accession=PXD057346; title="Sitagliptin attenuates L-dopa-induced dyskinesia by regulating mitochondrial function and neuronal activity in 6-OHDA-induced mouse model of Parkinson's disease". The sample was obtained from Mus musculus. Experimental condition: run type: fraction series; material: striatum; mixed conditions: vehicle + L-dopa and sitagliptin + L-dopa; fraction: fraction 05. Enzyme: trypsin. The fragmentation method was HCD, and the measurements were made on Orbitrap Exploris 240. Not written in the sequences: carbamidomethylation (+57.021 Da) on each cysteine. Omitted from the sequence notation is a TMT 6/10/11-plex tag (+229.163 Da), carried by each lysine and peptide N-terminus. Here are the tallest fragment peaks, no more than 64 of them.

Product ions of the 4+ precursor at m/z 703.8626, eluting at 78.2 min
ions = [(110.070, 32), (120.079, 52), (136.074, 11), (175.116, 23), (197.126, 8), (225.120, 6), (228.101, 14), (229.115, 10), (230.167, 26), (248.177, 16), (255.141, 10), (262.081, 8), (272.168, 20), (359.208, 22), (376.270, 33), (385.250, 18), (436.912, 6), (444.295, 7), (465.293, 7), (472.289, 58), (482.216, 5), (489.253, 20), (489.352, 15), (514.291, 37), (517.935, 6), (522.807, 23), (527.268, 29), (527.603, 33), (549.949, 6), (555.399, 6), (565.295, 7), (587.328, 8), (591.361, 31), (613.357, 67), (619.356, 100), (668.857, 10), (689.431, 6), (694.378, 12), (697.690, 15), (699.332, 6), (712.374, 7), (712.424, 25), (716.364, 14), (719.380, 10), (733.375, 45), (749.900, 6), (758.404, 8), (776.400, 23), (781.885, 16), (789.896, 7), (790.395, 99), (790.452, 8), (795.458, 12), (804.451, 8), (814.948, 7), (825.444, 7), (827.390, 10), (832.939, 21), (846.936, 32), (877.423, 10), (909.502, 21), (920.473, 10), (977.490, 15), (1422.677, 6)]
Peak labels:
y1 +R: 175.116
y2 +P: 272.168
y3 +I: 385.250
y4 +E: 514.291
y5 +V: 613.357
y6 +V: 712.424
b4^2: 465.293
b5^2 +D: 522.807
b6^2 +E: 587.328
b7^2 +Y: 668.857
b8^2 +E: 733.375
b8^3: 489.253
b9^2 +N: 790.395
b9^3: 527.268
b10^2 +L: 846.936
b11^2 +F: 920.473
b12^2 +N: 977.490
y2-NH3: 255.141
y7-CH4SO: 795.458
y8-CH4SO: 909.502
b9-NH3^2: 781.885
internal VE: 229.115
internal NM(+15.99): 262.081
imm. F: 120.079
imm. Y: 136.074
intact tag: 230.167
b9^3 isotope: 527.603
Top candidate: KARN(+0.98)DEYENLFNM(+15.99)VVEIPR - 95%
Modified residues: deamidation on N4 and oxidation on M13 | Chemical formula: C118[13C]8H200N30[15N]2O38S | Precursor mass error: -14.9 ppm | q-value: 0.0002 | Precursor neutral mass: 2811.421 Da | Order taken from the database: K1-N4